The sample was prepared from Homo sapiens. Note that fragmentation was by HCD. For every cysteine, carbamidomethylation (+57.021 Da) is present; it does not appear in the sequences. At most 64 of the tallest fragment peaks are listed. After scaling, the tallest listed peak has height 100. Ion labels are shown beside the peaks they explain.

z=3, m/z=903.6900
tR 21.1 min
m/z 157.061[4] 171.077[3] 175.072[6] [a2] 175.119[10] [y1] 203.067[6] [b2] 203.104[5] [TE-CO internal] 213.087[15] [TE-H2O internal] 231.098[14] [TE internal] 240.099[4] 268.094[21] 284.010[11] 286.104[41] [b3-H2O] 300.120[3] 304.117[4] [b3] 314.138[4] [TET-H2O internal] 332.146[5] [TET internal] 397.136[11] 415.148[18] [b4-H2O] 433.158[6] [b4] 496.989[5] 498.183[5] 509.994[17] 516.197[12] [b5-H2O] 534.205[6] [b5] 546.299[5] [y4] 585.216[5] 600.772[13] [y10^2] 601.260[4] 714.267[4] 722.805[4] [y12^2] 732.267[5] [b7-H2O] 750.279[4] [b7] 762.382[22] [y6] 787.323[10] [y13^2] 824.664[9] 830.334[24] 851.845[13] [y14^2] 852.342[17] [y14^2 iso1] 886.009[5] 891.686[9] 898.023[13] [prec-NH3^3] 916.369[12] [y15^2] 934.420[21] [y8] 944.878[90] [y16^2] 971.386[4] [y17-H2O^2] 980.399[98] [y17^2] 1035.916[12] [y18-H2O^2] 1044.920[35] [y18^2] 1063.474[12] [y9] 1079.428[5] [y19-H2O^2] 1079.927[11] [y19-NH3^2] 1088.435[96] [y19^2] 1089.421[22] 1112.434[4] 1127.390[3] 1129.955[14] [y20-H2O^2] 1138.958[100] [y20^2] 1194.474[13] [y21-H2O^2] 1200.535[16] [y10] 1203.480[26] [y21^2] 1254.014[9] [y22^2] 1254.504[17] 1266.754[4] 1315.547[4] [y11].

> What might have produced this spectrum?
DSTETSEAGEEEEDHEGDSENKER
Match confidence: 0.99
Could also be: none found

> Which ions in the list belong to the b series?
b2, b3, b4, b5 and b7.